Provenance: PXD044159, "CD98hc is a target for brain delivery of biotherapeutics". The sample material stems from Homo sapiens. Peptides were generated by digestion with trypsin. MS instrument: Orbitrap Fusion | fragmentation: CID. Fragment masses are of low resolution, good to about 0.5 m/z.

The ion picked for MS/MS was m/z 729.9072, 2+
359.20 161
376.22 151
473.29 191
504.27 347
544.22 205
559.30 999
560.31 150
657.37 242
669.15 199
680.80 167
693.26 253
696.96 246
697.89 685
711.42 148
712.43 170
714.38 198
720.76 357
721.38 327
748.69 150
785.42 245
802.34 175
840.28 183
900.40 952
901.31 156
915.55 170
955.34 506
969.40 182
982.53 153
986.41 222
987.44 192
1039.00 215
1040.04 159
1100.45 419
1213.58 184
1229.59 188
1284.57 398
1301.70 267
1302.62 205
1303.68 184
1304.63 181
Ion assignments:
  559.30 y5
  802.34 y7 +QD
  915.55 y8 +L
  986.41 y9 +A
  1100.45 y10 +N
  473.29 b2 +(+229.16)-EN
  544.22 b3 +A
  657.37 b4 +L
  785.42 b5 +Q
  900.40 b6 +D
  1213.58 b9 +SIL
  1284.57 b10 +A
  359.20 y3 or b1
  969.40 b7-H2O or y9-NH3
  720.76 precursor-H2O++
  560.31 y5 isotope
  901.31 b6 isotope
Possible identities:
#1 (+229.16)-ENALQDSILAR (99%)
Formula: C59[13C]4H108N17[15N]O21
Error: -2.9 ppm
Matched intensity: 50%
Cleavages seen: 8 of 10
Protein: Utrophin (UTRN, P46939)
Position in protein: 2476-2486
Precursor neutral mass: 1457.800 Da